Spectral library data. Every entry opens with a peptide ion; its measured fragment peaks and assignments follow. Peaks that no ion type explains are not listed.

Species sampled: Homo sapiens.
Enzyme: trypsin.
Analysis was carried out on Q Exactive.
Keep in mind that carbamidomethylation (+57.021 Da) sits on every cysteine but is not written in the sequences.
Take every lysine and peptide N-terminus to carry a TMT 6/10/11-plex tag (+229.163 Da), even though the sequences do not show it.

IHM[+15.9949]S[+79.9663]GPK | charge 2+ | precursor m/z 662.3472
110.0712   17 H immonium, 230.1700   100 cleaved tag, 315.2589   36 a1, 343.2539   37 b1, 376.2753   19 y1, 452.3175   29 a2
473.3280   15 y2, 480.3125   25 b2, 530.3494   31 y3, 563.3489   5 b3-64, 599.3707   23 y4-98, 613.3580   6 precursor-98(2+)
630.3466   1 precursor-64(2+), 696.3693   3 b4-98, 746.4066   4 y5-98
Match probability: 99%

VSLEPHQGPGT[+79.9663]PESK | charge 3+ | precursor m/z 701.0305
110.0710   50 H immonium, 155.0811   5 internal GP, 199.1072   2 internal EP-28, 207.1234   15 internal PH-28, 227.1021   3 internal EP, 230.1695   78 cleaved tag
235.1182   23 internal PH, 266.1242   5 internal HQ, 301.2427   11 a1, 329.2375   19 b1, 345.2051   4 y4(2+), 363.1766   7 internal PHQ
376.2745   16 y1, 386.7216   4 y5-98(2+), 388.2755   2 a2, 398.2587   4 b2-18, 415.2324   3 y6-98(2+), 416.2692   28 b2
446.7562   7 b6(2+), 463.3062   24 y2, 501.3577   10 a3, 510.7872   3 b7(2+), 511.3420   6 b3-18, 529.3529   31 b3
539.2962   3 b8(2+), 574.3401   4 y3-18, 592.3480   11 y3, 630.4001   18 a4, 640.3871   2 b4-18, 658.3952   100 b4
671.3896   3 y4-18, 689.4009   50 y4, 755.4474   20 b5, 772.4365   11 y5-98, 829.4591   7 y6-98, 864.5109   5 a6
892.5051   8 b6, 926.5082   5 y7-98, 983.5291   7 y8-98
Match probability: 99%

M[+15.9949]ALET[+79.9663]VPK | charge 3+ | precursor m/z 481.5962
230.1698   81 cleaved tag, 237.1674   32 y2(2+), 328.2198   9 y4-98(2+), 359.2485   4 y1-17, 376.2749   100 y1, 377.2047   49 b1
473.3274   58 y2, 626.3698   47 b4-64, 655.4327   12 y4-98, 662.3738   7 a4, 690.3683   23 b4
Match probability: 90%

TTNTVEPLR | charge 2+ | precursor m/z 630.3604
112.0867   9 R-17 immonium, 158.0920   24 y1-17, 175.1186   91 y1, 183.1489   27 internal PL-28, 198.0866   5 internal TN-18, 201.1227   3 internal TV
211.1438   16 internal PL, 216.0975   9 internal TN, 230.1697   100 cleaved tag, 271.1757   19 y2-17, 299.1345   6 internal TNT-18, 303.2218   15 a1
317.1450   6 internal TNT, 331.2168   21 b1, 367.2441   3 y3-18, 368.2284   44 y3-17, 385.2548   78 y3, 404.2688   4 a2
414.2534   3 b2-18, 432.2640   10 b2, 497.2713   3 y4-17, 514.2977   6 y4, 518.3145   4 a3, 546.3073   30 b3
613.3649   7 y5, 619.3600   26 a4, 647.3547   70 b4, 714.4155   6 y6, 718.4282   16 a5, 728.4119   7 b5-18
746.4225   32 b5, 811.4318   4 y7-17, 828.4553   8 y7, 847.4692   11 a6, 858.4404   3 b6-17, 875.4648   33 b6
929.5027   13 y8, 972.5204   3 b7
Match probability: 99%

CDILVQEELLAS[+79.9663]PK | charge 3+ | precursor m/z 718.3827
199.1798   3 internal IL-28, 213.1582   3 internal LV, 227.1745   3 internal IL, 228.1337   17 internal VQ, 230.1132   5 internal QE-28, 230.1696   65 cleaved tag
231.0968   4 internal EE-28, 237.1673   5 y2(2+), 240.0967   8 internal QE-18, 241.0810   27 internal EE-18, 258.1075   26 internal QE, 259.0921   11 internal EE
271.6778   7 y3-98(2+), 307.1953   3 y4-98(2+), 357.1758   5 internal VQE, 362.2051   3 a1, 369.1394   8 internal QEE-18, 376.2744   41 y1
387.1492   9 internal QEE, 390.1997   8 b1, 473.3271   100 y2, 505.2263   59 b2, 542.3488   22 y3-98, 590.3151   6 a3
613.3854   47 y4-98, 618.3098   60 b3, 703.3994   6 a4, 711.3637   3 y4, 726.4695   6 y5-98, 731.3934   89 b4
830.4609   50 b5, 839.5543   3 y6-98, 958.5235   9 b6, 1087.5637   3 b7
Match probability: 99%